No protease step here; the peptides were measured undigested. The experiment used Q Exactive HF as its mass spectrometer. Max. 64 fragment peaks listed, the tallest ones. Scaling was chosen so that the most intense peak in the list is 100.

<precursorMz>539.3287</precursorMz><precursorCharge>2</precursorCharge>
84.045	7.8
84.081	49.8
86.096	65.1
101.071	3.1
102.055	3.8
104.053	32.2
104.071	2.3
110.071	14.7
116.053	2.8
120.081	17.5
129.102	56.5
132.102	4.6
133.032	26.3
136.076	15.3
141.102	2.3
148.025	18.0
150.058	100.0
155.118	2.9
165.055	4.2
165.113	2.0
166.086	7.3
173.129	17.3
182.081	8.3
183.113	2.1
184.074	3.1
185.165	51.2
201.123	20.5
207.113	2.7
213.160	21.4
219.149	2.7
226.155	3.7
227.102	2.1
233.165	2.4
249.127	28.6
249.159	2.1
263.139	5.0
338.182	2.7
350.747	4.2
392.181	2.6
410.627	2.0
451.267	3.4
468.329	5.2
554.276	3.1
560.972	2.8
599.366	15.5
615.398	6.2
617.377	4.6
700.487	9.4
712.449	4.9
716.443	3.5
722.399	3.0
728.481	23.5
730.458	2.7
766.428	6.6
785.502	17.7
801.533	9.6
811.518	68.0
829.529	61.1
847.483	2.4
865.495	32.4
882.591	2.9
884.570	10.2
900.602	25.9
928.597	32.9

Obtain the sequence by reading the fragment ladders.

Precursor at m/z 539.3287 and 2+, hence neutral mass 1076.643 Da.

Reading the y ions from the C-terminus, with water plus a proton (19.018) as the start:
y1 150.058: +131.040 = M
y2 249.127: +99.069 = V
y? 766.428: +517.301 = an unresolved gap
y? 865.495: +99.067 = V
How far from the last y ion to MH+? 212.16 = possibly L/I + V (order not shown)

b series, N-terminal residue first, counted from a proton (1.007):
b2 213.160: +212.153 = possibly L/I + V (order not shown)
b4 468.329: +255.169 = possibly R + V (order not shown)
b5 615.398: +147.069 = F
b6 728.481: +113.083 = L/I
b7 829.529: +101.048 = T
b8 928.597: +99.068 = V
Subtracting water and the last b ion from MH+: 131.04 = M

The complement of y 766.428 lies 156.10 from b 468.329: R

That gives [212.153 Da]VRFLTVM; these steps do not settle the rest. L stands for leucine or isoleucine, which have the same mass.

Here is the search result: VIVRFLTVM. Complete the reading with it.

212.153 Da is VI, whose residues add up to 212.152.
The peptide's calculated mass is 1076.642 Da.

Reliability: very high
Annotated peaks: imm L/I 86.096; imm M 104.053; imm F 120.081; y1 150.058; int(TV-CO) 173.129; int(TV-H2O) 183.113; a2 185.165; int(TV) 201.123; b2 213.160; b4-NH3++ 226.155; y2 249.127; b4 468.329; b5 615.398; a6 700.487; b6 728.481; y6 766.428; a7 801.533; b7-H2O 811.518; b7 829.529; y7-H2O 847.483; y7 865.495; a8 900.602; b8 928.597